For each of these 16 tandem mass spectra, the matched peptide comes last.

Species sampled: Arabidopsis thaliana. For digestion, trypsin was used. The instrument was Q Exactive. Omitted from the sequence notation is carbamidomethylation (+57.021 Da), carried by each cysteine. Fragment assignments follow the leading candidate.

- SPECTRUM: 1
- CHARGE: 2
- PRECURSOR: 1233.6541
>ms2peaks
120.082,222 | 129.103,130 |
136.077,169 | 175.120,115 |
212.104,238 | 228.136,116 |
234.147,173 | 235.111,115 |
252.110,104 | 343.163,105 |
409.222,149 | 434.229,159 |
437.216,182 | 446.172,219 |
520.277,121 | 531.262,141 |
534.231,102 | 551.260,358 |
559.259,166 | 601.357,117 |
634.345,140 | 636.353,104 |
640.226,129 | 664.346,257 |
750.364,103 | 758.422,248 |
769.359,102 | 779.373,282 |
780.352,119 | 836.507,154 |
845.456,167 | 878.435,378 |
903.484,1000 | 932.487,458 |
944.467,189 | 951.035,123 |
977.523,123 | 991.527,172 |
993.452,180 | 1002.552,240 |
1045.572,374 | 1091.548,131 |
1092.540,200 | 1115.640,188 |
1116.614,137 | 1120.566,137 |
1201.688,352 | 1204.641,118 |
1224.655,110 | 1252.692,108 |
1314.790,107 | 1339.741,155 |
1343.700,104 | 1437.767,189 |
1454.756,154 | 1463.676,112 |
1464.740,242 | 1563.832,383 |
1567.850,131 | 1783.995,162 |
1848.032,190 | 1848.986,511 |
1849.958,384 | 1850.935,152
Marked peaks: y2 234.147; y4 434.229; y6 634.345; y9 903.484; y10 1002.552; y11 1115.640; y12 1252.692; y13 1339.741; y14 1454.756; y15 1567.850; b4 446.172; b5 559.259; b14 1563.832; y1-H2O 129.103; b7-NH3 769.359; a5 531.262; p-H2O++ 1224.655
Possible sequences: {"ICDGILNLLDSHLVPTASLAESK": "99%"}
Molecular formula: C107H180N28O36S

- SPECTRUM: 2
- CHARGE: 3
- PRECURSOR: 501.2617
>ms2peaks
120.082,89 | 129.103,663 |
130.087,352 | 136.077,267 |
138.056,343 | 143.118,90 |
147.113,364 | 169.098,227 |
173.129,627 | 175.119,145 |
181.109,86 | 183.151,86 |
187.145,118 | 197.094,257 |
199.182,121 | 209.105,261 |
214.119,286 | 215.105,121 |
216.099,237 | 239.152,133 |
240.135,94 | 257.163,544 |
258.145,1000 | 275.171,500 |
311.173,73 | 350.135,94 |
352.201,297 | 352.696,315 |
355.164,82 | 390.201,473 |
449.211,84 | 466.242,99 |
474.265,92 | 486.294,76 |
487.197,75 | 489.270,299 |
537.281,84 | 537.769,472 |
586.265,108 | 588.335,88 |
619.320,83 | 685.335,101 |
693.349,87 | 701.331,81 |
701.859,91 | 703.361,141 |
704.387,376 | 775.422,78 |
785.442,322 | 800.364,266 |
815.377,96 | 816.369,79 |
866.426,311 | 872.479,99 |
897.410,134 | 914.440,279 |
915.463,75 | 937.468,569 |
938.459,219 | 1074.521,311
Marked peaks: y1 147.113; y2 275.171; y3 390.201; y4 489.270; y5 588.335; y6 703.361; y7 866.426; y8 937.468; y9 1074.521; y9++ 537.769; y12++ 701.859; b2 214.119; b8 914.440; y1-H2O 129.103; y1-NH3 130.087; y2-H2O 257.163; y2-NH3 258.145; y12-NH3++ 693.349; b2-NH3 197.094; b6-NH3 619.320; b8-NH3 897.410; b8-NH3++ 449.211; HA-CO internal 181.109; HA internal 209.105; DV internal 215.105; NT internal 216.099; AYD internal 350.135; TLH internal 352.201; NTLH internal 466.242; HAYD internal 487.197; imm Y 136.077
Possible sequences: {"VNTLHAYDVVDQK": "99%"}
Molecular formula: C66H104N18O22

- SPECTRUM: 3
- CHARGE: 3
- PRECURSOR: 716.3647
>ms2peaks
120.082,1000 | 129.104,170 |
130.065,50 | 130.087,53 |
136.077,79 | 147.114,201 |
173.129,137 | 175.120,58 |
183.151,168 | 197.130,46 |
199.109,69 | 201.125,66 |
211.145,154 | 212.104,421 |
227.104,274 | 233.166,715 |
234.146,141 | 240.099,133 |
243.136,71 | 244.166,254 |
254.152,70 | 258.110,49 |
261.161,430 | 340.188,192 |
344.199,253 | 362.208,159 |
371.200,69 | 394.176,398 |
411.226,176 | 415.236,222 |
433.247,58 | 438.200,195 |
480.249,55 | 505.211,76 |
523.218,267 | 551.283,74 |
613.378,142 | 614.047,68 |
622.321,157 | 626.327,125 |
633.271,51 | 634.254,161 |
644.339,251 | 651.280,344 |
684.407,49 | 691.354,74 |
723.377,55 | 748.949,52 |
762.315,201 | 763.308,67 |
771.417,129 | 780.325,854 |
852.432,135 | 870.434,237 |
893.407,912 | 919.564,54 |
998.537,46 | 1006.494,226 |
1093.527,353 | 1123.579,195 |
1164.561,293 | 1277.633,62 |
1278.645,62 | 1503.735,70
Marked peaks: y1 147.114; y2 234.146; y3 394.176; y4 523.218; y5 651.280; y6 780.325; y7 893.407; y8 1006.494; y9 1093.527; y10 1164.561; y11 1277.633; y13 1503.735; b2 261.161; b3 362.208; b4 433.247; b6 644.339; b8 870.434; y1-H2O 129.104; y1-NH3 130.087; y4-H2O 505.211; y5-H2O 633.271; y5-NH3 634.254; y6-H2O 762.315; y7-H2O++ 438.200; b3-H2O 344.199; b4-H2O 415.236; b6-H2O 626.327; b7-H2O 723.377; b8-H2O 852.432; b11-H2O 1123.579; a2 233.166; SL-CO internal 173.129; PE-CO internal 199.109; SL internal 201.125; PN internal 212.104; PE internal 227.104; EQ-H2O internal 240.099; EL internal 243.136; EQ internal 258.110; PEL internal 340.188; PELA internal 411.226; PNPEL internal 551.283; PNPELA internal 622.321; imm F 120.082; y11 iso1 1278.645
Possible sequences: {"FLTAPNPELASLIEQECSK": "99%"}
Molecular formula: C94H151N23O32S

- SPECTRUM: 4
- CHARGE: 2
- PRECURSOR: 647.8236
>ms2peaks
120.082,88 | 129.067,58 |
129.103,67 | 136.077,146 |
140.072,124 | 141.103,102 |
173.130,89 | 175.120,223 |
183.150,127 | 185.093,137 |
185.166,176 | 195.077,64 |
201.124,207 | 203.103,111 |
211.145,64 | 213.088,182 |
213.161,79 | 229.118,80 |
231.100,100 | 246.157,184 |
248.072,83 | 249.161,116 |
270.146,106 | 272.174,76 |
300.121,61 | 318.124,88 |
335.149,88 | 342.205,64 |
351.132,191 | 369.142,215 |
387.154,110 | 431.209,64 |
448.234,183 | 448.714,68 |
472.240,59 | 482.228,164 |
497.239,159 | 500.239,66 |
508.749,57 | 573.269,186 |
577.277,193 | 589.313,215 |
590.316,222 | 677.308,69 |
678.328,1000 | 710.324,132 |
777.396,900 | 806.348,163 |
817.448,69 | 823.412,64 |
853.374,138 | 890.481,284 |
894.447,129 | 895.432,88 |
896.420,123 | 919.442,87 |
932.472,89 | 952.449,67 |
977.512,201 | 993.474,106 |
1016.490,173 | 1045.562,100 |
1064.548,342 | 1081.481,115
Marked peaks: y1 175.120; y2 335.149; y3 448.234; y4 577.277; y5 678.328; y6 777.396; y7 890.481; y8 977.512; y9 1064.548; b2 231.100; y3-NH3 431.209; b2-H2O 213.088; b3-H2O 300.121; b4-H2O 387.154; b5-H2O 500.239; a2 203.103; SL-CO internal 173.130; LV-CO internal 185.166; SL internal 201.124; LV internal 213.161
Possible sequences: {"ETSSLVTELCR": "99%"}
Molecular formula: C52H91N15O21S

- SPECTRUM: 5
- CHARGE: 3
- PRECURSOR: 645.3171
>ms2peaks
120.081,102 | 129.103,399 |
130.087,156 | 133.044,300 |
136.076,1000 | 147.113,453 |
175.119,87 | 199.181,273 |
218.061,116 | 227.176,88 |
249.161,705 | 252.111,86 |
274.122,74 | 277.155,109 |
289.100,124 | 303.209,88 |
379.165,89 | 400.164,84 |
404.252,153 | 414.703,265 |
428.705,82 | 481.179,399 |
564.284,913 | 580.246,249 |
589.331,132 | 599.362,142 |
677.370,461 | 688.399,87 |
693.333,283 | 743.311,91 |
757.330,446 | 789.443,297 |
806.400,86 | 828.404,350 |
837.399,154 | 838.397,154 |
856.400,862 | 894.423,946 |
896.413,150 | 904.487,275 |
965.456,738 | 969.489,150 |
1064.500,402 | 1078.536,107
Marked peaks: y1 147.113; y4 404.252; y5 564.284; y6 677.370; y7 837.399; y8 894.423; y9 965.456; y10 1078.536; b2 277.155; b7 757.330; b7++ 379.165; b8 856.400; b8++ 428.705; b9 969.489; y1-H2O 129.103; y1-NH3 130.087; b8-H2O 838.397; a2 249.161; a8 828.404; GC internal 218.061; HN internal 252.111; CI internal 274.122; AGC internal 289.100; imm C(cam) 133.044; imm Y 136.076
Possible sequences: {"YIGGHNDVLAGCICGSLK": "99%"}
Molecular formula: C82H132N24O26S2

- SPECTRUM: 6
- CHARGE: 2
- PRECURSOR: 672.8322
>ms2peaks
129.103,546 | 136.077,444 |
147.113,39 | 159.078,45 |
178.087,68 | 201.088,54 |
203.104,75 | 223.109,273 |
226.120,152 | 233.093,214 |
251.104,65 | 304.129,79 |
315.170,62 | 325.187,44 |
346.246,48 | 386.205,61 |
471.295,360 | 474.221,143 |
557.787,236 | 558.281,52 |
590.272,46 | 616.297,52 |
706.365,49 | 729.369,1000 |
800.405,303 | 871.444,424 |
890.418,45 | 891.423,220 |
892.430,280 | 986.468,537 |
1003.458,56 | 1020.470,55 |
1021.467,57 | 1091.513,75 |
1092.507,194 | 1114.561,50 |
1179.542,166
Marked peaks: y7 729.369; y8 800.405; y9 871.444; y10 986.468; y11 1114.561; y11++ 557.787; b4 474.221; b6 616.297; a2 203.104; SA internal 159.078; KDA internal 315.170; KDAA internal 386.205
Possible sequences: {"TEKDAAPNANSAR": "90%"}
Molecular formula: C53H89N19O22

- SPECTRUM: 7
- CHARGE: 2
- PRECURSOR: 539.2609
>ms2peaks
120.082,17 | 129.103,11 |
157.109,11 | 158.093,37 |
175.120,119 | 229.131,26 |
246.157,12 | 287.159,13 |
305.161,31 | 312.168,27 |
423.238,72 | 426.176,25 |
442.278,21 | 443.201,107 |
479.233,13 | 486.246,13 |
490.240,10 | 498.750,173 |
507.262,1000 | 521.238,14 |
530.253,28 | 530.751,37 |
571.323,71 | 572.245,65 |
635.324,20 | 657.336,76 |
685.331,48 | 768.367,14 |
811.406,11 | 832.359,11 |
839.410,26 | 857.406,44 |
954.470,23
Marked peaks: y1 175.120; y2 246.157; y5 635.324; b4 443.201; b5 572.245; b6 685.331; b7 832.359; y1-H2O 157.109; y1-NH3 158.093; y2-NH3 229.131; y4-CH4SO 442.278; y5-CH4SO 571.323; b4-NH3 426.176; b7-CH4SO 768.367; b8-CH4SO 839.410; a6 657.336; p-CH4SO++ 507.262; p-H2O++ 530.253; p-NH3++ 530.751
Possible sequences: {"RGNDEIM(+15.99)AR": "99%"}
Molecular formula: C41H72N16O16S

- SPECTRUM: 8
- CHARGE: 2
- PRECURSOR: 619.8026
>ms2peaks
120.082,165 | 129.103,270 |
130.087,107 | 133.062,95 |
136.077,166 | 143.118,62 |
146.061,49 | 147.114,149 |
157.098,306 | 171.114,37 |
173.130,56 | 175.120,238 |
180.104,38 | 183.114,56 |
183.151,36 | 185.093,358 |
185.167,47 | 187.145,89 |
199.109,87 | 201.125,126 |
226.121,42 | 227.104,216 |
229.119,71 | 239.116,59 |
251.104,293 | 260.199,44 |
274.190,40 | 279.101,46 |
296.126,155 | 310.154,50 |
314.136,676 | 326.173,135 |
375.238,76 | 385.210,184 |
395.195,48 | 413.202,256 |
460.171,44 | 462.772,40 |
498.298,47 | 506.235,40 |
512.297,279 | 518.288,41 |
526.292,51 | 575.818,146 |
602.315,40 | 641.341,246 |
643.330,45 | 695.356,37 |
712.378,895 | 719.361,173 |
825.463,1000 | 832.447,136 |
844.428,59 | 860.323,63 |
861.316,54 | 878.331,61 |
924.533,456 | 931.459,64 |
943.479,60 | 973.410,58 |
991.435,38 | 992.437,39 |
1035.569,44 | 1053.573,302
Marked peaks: y1 147.114; y2 260.199; y4 518.288; y6 719.361; y7 832.447; b2 279.101; y1-H2O 129.103; y1-NH3 130.087; y8-NH3 943.479; a2 251.104; imm Y 136.077
Possible sequences: {"DYQLSNEEIK": "90%"}
Molecular formula: C53H83N13O21

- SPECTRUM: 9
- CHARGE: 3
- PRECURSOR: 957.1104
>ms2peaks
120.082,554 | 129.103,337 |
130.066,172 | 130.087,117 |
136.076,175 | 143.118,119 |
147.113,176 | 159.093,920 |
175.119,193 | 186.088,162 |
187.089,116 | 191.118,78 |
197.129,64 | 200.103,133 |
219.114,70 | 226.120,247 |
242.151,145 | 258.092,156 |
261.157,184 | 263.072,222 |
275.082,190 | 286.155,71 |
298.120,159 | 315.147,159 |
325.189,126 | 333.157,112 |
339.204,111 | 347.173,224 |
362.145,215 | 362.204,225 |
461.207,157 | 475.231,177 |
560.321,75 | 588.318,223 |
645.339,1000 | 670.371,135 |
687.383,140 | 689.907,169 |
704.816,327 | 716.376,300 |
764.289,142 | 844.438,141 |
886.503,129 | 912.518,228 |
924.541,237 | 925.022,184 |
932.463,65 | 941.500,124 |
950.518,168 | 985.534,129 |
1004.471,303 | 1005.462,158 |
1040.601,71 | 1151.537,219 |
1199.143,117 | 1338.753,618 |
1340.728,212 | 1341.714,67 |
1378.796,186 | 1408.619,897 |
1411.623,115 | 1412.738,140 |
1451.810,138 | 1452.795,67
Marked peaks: y1 147.113; y4 362.204; y6 645.339; y7 716.376; y8 844.438; y9 1004.471; y10 1151.537; y12 1408.619; y12++ 704.816; b2 219.114; b3 347.173; b5 475.231; b6 588.318; b7 687.383; y1-H2O 129.103; y1-NH3 130.087; a2 191.118; a6 560.321; QA internal 200.103; QP internal 226.120; AGI internal 242.151; PC internal 258.092; NC internal 275.082; VW internal 286.155; PCFCQA internal 764.289; imm F 120.082; imm W 159.093
Possible sequences: {"AFQAGIVWVNCSQPCFCQAPWGGTK": "99%"}
Molecular formula: C128H185N35O35S3

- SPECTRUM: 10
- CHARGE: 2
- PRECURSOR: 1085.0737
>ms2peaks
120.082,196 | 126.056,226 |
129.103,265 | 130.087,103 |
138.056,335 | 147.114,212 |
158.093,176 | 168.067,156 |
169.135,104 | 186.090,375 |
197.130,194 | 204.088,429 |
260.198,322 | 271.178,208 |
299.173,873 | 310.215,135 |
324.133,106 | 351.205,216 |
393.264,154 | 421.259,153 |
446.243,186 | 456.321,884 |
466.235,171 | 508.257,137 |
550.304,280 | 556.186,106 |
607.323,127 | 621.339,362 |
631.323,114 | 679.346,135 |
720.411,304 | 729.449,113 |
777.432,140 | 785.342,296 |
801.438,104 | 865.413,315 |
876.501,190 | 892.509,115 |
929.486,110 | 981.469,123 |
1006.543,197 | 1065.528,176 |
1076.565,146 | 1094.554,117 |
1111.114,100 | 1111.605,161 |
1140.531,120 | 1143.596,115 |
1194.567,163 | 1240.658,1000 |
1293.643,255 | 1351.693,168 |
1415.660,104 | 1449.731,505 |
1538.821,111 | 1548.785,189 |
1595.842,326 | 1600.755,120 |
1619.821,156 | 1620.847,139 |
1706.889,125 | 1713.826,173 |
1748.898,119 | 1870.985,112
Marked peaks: y1 147.114; y2 260.198; y4 456.321; y7 892.509; y8 1006.543; y9 1143.596; y10 1240.658; y13 1538.821; y14 1595.842; y16 1870.985; b2 186.090; b3 299.173; b4 446.243; b6 631.323; b8 801.438; b9 929.486; b14 1600.755; b15 1713.826; y1-H2O 129.103; y1-NH3 130.087; y11-NH3 1351.693; y15-NH3 1706.889; a2 158.093; a3 271.178; p-NH3++ 1076.565; PV-CO internal 169.135; PV internal 197.130; LPV internal 310.215; PHNYCL internal 785.342; imm F 120.082
Possible sequences: {"NALFQGGLQPHNYCLPVLK": "99%"}
Molecular formula: C99H153N27O26S

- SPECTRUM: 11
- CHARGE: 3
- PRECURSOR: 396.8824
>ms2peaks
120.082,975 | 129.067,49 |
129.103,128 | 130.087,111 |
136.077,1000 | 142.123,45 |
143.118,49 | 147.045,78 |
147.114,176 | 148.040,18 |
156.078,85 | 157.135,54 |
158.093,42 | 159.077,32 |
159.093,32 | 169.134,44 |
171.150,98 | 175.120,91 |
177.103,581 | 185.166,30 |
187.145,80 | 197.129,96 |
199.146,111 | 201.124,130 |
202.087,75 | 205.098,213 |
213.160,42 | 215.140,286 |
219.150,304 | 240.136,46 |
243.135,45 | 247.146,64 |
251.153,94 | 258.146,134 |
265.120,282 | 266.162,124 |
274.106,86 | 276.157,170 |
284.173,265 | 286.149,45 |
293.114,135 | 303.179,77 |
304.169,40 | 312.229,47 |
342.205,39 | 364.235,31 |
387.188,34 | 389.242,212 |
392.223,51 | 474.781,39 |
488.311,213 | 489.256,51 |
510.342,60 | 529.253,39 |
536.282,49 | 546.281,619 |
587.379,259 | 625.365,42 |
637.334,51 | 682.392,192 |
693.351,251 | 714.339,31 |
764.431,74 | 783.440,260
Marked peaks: y1 147.114; y2 284.173; y4 510.342; y5 625.365; y6 682.392; y7 783.440; y7++ 392.223; b2 293.114; y1-H2O 129.103; y1-NH3 130.087; y2-H2O 266.162; a2 265.120; TGD internal 274.106; DLL internal 342.205; LLH internal 364.235; ITGD internal 387.188; imm Y 136.077
Possible sequences: {"YEITGDLLHK": "99%"}
Molecular formula: C54H85N13O17

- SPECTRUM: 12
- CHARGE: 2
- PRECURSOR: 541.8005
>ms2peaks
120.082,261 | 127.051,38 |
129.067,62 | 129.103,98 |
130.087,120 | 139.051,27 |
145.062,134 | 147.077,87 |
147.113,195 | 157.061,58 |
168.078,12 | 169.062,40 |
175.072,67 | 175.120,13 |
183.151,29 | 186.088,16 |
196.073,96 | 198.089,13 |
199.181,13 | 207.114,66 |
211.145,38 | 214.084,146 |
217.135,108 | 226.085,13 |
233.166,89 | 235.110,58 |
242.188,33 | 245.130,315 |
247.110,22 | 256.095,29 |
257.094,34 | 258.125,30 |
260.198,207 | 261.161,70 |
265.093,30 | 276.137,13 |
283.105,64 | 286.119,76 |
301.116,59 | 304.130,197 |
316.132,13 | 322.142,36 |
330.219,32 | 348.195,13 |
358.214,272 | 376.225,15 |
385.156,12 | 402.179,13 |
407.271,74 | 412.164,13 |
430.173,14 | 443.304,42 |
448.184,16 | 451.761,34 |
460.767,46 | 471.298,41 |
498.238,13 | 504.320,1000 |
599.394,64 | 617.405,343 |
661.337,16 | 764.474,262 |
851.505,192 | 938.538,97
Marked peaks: y1 147.113; y2 260.198; y3 407.271; y4 504.320; y5 617.405; y6 764.474; y7 851.505; y8 938.538; b2 145.062; y1-H2O 129.103; y1-NH3 130.087; y2-H2O 242.188; y8-H2O++ 460.767; b2-H2O 127.051; b3-H2O 214.084; b4-H2O 301.116; b5-H2O 448.184; SS-CO internal 147.077; SS-H2O internal 157.061; SS internal 175.072; LP-CO internal 183.151; SF-CO internal 207.114; LP internal 211.145; PF-CO internal 217.135; FL-CO internal 233.166; SF internal 235.110; PF internal 245.130; FL internal 261.161; SSF-H2O internal 304.130; SSF internal 322.142; SFL internal 348.195; FLP internal 358.214; LPFI internal 471.298; imm F 120.082
Possible sequences: {"GSSSFLPFIK": "99%"}
Molecular formula: C52H79N11O14

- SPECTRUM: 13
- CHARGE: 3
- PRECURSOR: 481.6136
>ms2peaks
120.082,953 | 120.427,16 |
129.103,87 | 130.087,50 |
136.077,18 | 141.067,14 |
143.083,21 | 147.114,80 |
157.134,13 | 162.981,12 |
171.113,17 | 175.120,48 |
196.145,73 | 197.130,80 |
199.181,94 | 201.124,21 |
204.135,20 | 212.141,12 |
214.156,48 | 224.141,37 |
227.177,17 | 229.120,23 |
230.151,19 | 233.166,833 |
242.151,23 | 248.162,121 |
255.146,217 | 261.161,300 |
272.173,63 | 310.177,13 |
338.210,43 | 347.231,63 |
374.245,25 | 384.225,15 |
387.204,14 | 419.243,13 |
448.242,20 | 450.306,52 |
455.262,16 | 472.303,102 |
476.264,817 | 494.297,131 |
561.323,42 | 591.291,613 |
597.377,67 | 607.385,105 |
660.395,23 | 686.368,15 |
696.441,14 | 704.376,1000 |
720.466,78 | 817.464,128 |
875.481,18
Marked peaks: y1 147.114; y4 448.242; y5 561.323; y6 660.395; y8 875.481; b2 143.083; b5 384.225; b6 455.262; y1-H2O 129.103; y1-NH3 130.087
Possible sequences: {"AAAVAALSQVLTAEK": "90%"}
Molecular formula: C63H111N17O21

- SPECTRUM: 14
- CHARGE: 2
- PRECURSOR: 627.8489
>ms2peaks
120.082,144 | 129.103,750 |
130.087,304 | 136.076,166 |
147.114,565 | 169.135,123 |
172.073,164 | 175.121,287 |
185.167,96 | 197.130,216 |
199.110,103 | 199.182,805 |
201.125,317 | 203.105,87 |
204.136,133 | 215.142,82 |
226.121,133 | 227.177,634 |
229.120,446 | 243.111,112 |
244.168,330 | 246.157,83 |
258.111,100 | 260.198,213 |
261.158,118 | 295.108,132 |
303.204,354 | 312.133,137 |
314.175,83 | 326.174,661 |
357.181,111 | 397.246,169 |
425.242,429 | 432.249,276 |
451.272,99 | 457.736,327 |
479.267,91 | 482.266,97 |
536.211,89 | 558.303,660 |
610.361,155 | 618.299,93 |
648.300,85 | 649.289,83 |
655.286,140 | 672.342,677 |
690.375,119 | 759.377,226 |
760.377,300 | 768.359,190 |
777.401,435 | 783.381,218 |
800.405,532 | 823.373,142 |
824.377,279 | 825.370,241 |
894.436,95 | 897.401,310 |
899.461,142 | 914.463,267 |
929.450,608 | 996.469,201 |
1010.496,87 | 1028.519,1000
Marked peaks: y1 175.121; y2 246.157; y5 558.303; y6 672.342; y7 800.405; y8 929.450; y9 1028.519; b2 227.177; y7-NH3 783.381; a2 199.182; VEQ internal 357.181
Possible sequences: {"IIVEQNPSQAR": "99%"}
Molecular formula: C53H91N17O18

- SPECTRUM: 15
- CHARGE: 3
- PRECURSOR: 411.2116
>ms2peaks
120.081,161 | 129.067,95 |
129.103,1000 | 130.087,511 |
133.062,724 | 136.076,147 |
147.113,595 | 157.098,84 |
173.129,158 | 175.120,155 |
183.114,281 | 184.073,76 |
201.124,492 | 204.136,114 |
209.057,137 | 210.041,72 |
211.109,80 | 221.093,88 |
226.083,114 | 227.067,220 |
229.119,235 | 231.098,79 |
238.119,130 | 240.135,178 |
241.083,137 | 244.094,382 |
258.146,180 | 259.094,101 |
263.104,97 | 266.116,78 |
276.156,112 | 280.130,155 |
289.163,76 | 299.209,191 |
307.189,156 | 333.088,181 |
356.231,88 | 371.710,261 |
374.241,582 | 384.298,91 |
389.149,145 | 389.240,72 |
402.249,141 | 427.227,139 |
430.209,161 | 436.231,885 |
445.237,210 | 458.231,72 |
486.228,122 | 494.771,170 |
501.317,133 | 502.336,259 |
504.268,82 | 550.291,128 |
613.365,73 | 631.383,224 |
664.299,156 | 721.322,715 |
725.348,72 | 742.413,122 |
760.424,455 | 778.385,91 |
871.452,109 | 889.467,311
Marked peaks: y1 147.113; y4 374.241; y5 502.336; y6 631.383; y7 760.424; y8 889.467; y8++ 445.237; y9++ 494.771; b2 244.094; y1-H2O 129.103; y1-NH3 130.087; y3-H2O 299.209; y4-H2O 356.231; y6-H2O 613.365; y6-H2O++ 307.189; y7-H2O 742.413; y7-H2O++ 371.710; y8-H2O 871.452; y8-H2O++ 436.231; y10-NH3++ 550.291; b2-H2O 226.083; b2-NH3 227.067; VE-CO internal 201.124; VE-H2O internal 211.109; VE internal 229.119; EE-CO internal 231.098; EK-H2O internal 240.135; EE-H2O internal 241.083; EK internal 258.146; EE internal 259.094
Possible sequences: {"DQVEEEKGGLK": "99%"}
Molecular formula: C51H86N14O21

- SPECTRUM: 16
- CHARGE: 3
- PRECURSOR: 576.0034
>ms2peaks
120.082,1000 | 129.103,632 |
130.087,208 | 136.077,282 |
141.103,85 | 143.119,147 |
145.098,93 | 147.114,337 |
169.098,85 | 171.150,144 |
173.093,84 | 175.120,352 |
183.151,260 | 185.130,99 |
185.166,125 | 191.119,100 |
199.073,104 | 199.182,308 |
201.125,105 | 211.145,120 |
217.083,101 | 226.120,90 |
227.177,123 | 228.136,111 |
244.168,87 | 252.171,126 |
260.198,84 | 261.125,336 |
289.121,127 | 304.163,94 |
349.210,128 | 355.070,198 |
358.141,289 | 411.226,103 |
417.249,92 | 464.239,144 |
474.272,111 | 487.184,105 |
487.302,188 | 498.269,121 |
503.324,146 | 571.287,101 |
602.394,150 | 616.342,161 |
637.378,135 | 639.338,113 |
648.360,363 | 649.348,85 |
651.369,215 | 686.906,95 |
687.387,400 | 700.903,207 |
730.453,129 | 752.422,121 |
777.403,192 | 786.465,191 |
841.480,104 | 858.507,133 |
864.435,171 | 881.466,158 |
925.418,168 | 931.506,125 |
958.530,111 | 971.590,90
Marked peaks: y1 147.114; y2 260.198; y5 503.324; y6 602.394; y7 730.453; y8 858.507; y9 971.590; b2 228.136; b6 571.287; y1-H2O 129.103; y1-NH3 130.087; y8-NH3 841.480
Possible sequences: {"VQSAGQLALQQVGSVIK": "90%"}
Molecular formula: C75H132N22O24